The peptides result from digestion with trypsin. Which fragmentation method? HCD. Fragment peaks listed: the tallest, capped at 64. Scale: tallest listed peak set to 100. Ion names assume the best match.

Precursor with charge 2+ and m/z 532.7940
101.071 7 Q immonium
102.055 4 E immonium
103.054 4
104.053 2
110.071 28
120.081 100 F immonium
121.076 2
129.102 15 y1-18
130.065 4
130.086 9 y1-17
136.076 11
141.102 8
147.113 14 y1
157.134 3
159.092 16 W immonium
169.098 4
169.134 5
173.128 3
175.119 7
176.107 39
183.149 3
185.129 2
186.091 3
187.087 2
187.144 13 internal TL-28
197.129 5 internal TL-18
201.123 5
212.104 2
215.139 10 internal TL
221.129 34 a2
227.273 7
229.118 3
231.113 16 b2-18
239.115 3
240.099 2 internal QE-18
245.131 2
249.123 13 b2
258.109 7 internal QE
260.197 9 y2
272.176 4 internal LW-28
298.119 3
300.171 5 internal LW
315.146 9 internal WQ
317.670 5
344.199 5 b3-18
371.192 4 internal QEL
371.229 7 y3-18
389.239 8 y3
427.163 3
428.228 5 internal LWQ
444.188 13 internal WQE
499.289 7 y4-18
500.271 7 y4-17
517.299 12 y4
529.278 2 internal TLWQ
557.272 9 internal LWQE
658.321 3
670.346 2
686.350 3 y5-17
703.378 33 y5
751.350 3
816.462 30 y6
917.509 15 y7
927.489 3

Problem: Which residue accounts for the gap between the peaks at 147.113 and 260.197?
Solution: Delta = 113.084; match: leucine or isoleucine (L/I) (residue mass 113.084).

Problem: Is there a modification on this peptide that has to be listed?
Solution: No modification to report.

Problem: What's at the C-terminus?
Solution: Lysine (K).

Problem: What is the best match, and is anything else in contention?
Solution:
#1 FTLWQELK, 99%

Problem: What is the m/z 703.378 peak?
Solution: At m/z 703.378: y5, corresponding to the last 5 residues (WQELK), charge 1+.

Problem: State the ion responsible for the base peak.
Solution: The identity of the m/z 120.081 peak is F immonium: the immonium ion of phenylalanine.

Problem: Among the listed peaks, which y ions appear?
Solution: y1, y2, y3, y4, y5, y6 and y7.

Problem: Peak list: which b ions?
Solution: b2.